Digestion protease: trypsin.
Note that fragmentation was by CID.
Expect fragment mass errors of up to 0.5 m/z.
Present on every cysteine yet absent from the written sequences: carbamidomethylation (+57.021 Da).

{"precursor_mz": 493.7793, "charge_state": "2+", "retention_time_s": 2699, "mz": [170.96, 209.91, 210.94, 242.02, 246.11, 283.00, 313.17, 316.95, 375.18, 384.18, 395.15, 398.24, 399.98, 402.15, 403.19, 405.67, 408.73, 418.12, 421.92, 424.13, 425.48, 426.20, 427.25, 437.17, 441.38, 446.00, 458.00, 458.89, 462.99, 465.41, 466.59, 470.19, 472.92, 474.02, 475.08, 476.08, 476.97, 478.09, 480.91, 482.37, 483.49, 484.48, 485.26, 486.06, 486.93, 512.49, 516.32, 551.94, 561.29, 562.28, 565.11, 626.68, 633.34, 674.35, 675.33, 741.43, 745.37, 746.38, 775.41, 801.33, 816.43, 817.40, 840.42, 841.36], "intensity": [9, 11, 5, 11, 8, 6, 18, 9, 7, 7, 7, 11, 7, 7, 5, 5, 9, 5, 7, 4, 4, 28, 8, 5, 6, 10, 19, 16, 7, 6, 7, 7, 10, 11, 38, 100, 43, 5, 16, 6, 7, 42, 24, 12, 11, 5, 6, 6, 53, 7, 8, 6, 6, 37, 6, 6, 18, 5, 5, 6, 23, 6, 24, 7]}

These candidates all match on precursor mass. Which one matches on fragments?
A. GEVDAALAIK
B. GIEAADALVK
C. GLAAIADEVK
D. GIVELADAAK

Candidate C.

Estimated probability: 99%
Annotation: 170.96 [b2]; 242.02 [b3]; 246.11 [y2]; 313.17 [b4]; 375.18 [y3]; 398.24 [a5]; 408.73 [y8 2+]; 426.20 [b5]; 427.25 [b5 iso1]; 484.48 [precursor-H2O 2+]; 561.29 [y5]; 562.28 [y5 iso1]; 674.35 [y6]; 675.33 [y6 iso1]; 741.43 [b8]; 745.37 [y7]; 746.38 [y7 iso1]; 816.43 [y8]; 817.40 [y8 iso1]; 840.42 [b9]; 841.36 [b9 iso1]